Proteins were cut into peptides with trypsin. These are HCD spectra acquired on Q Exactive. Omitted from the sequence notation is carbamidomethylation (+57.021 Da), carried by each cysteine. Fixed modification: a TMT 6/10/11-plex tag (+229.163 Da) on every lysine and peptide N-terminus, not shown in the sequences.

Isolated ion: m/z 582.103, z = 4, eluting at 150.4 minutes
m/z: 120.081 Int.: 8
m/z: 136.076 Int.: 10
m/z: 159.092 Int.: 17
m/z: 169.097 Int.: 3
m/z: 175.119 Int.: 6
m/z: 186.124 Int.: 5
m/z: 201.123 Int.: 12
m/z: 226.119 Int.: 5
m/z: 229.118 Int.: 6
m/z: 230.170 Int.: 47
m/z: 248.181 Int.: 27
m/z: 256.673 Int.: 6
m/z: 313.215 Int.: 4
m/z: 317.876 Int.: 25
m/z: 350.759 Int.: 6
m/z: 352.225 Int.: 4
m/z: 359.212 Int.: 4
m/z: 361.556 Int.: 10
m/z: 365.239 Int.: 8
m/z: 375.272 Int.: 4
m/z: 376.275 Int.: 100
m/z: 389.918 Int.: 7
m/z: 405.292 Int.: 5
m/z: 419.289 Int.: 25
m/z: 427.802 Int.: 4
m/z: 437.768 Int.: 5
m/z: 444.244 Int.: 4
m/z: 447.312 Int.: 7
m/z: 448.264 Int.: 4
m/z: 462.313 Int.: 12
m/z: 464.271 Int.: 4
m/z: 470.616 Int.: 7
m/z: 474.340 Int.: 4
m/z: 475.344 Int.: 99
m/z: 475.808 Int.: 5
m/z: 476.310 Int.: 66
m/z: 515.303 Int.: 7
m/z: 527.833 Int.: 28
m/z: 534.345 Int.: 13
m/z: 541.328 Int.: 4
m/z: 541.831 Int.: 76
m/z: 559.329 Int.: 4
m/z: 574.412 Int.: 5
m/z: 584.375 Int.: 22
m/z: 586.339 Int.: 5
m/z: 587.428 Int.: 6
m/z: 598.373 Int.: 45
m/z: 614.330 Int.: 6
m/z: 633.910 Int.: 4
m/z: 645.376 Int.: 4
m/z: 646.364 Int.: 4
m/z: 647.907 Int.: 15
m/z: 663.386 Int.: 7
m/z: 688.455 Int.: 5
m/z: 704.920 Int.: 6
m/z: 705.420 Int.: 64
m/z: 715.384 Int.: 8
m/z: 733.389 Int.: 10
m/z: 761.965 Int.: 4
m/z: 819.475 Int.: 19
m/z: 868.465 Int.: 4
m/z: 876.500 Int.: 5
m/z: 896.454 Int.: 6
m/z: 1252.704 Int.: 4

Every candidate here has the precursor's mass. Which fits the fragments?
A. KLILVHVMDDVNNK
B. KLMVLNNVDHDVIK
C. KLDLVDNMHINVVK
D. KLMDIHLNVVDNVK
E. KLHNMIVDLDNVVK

E - KLHNMIVDLDNVVK.

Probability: 0.99
Assigned peaks:
201.12	int DL-CO
229.12	int DL
230.17	tag ion
317.88	b4+++
350.76	b2++
361.56	b5+++
376.28	y1+
419.29	b3++
470.62	b8+++
475.34	y2+
476.31	b4++
541.83	b5++
574.41	y3+
587.43	b1+
598.37	b6++
647.91	b7++
688.46	y4+
705.42	b8++
761.97	b9++
819.48	b10++
876.50	b11++